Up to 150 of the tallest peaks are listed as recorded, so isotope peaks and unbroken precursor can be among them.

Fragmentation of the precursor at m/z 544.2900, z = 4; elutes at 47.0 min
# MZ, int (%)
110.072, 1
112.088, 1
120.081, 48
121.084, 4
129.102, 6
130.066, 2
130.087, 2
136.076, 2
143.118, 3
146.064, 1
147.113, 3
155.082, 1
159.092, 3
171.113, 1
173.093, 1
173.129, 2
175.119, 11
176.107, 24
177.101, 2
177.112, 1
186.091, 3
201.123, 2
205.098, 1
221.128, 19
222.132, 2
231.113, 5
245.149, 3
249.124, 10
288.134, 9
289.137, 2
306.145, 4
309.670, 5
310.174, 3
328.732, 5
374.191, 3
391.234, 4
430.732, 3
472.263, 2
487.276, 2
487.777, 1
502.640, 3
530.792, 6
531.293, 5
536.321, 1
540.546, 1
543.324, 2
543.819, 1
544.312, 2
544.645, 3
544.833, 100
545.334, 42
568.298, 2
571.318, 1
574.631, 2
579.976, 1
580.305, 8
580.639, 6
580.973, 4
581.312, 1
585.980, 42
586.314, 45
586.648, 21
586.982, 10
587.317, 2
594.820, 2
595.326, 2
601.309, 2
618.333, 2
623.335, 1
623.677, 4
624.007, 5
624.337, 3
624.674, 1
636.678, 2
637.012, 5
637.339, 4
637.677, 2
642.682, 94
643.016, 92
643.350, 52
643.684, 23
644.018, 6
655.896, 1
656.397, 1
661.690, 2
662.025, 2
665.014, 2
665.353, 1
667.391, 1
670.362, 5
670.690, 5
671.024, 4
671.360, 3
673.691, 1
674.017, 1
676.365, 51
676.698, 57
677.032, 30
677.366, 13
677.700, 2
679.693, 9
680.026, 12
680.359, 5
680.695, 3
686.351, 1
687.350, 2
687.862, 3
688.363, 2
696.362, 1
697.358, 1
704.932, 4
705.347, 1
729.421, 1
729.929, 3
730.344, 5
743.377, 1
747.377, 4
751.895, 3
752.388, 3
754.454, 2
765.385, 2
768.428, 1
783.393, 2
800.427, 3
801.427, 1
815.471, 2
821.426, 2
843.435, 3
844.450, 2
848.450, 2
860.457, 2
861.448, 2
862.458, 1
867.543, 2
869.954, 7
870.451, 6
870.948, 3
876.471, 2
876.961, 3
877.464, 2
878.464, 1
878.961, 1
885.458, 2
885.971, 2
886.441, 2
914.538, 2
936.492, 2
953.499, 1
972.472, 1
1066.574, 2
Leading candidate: FTGLPRQWQSLIEESARR
How sure: very strong
PTMs: none; Matched intensity: 67%; From protein: Serine/threonine-protein kinase PAK 4 (PAK4, O96013); Residues: 32-49; Species: Homo sapiens; Precursor neutral mass: 2173.131 Da
Peak labels: 642.682: y(16)^3+, 643.016: y(16)^3+ isotope, 676.698: y(17)^3+ isotope, 643.350: y(16)^3+ 2nd isotope, 676.365: y(17)^3+, 120.081: imm F, 586.314: y(14)^3+ isotope, 585.980: y(14)^3+, 677.032: y(17)^3+ 2nd isotope, 643.684: y(16)^3+ 3rd isotope, 586.648: y(14)^3+ 2nd isotope, 221.128: a(2), 677.366: y(17)^3+ 3rd isotope, 175.119: y(1), 249.124: b(2), 586.982: y(14)^3+ 3rd isotope, 288.134: b(3)-18, 869.954: y(14)-17^2+, 530.792: y(9)^2+, 870.451: y(14)-17^2+ isotope, 309.670: y(5)^2+, 730.344: y(6)-17, 624.007: y(15)^3+ isotope, 531.293: y(9)^2+ isotope, 231.113: b(2)-18, 121.084: imm F isotope, 623.677: y(15)^3+, 306.145: b(3), 747.377: y(6), 143.118: GL-28 internal, 430.732: y(7)^2+, 870.948: y(14)-17^2+ 2nd isotope, 310.174: y(5)^2+ isotope, 687.862: y(11)^2+, 159.092: imm W, 245.149: y(4)^2+, 843.435: b(14)^2+, 624.337: y(15)^3+ 2nd isotope, 374.191: y(6)^2+, 751.895: y(12)^2+, 222.132: a(2) isotope, 173.129: SL-28 internal, 601.309: b(10)^2+, 618.333: y(5), 487.276: y(8)^2+, 860.457: y(7), 594.820: y(10)^2+, 783.393: PRQWQS internal, 201.123: SL internal, 595.326: y(10)^2+ isotope, 289.137: b(3)-18 isotope, 472.263: y(4)-17, 688.363: y(11)^2+ isotope, 821.426: y(13)-17^2+, 568.298: PRQW internal, 696.362: PRQWQ internal, 624.674: y(15)^3+ 3rd isotope, 743.377: y(12)-17^2+, 487.777: y(8)^2+ isotope, 171.113: GL internal, 112.088: imm R-17

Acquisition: Organism of origin: Homo sapiens. Proteins were cut into peptides with trypsin. Peptide fragmentation: HCD.